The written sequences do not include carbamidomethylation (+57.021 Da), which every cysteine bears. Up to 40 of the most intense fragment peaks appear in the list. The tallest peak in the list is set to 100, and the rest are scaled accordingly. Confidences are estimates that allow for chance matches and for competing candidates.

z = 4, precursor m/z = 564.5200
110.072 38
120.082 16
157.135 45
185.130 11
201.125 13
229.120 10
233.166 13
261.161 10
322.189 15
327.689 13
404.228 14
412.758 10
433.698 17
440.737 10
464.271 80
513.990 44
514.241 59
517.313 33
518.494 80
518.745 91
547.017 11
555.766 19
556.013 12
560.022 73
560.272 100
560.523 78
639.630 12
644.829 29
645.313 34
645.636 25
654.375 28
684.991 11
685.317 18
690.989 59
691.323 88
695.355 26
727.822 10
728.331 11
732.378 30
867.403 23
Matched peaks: immonium H (110.072); immonium F (120.082); a2 (157.135); b2 (185.130); b3 (322.189); y5^2+ (327.689); y3 (404.228); b7^2+ (433.698); y4 (517.313); y17^4+ (518.494); y17^4+ iso1 (518.745); prec-H2O^4+ (560.022); prec-NH3^4+ (560.272); prec-NH3^4+ iso1 (560.523); y11^2+ (644.829); y5 (654.375); y17^3+ (690.989); y17^3+ iso1 (691.323); y12^2+ (695.355); b13^2+ (727.822)
First choice: AIHDYEHTGTTNNFHIQTR
Chance of being right: 90%
Other contenders: none
Elemental formula: C97H143N31O32 | Precursor error: -0.3 ppm | Explained intensity: 65% | Backbone bonds with an ion: 8 of 18 | Observed mass: 2254.051 Da | Residues whose order the peaks leave open: A1-I2, D4-H7, G9-N13, Q17-R19

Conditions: The origin of the sample is Homo sapiens. The technique used to fragment the peptides was HCD.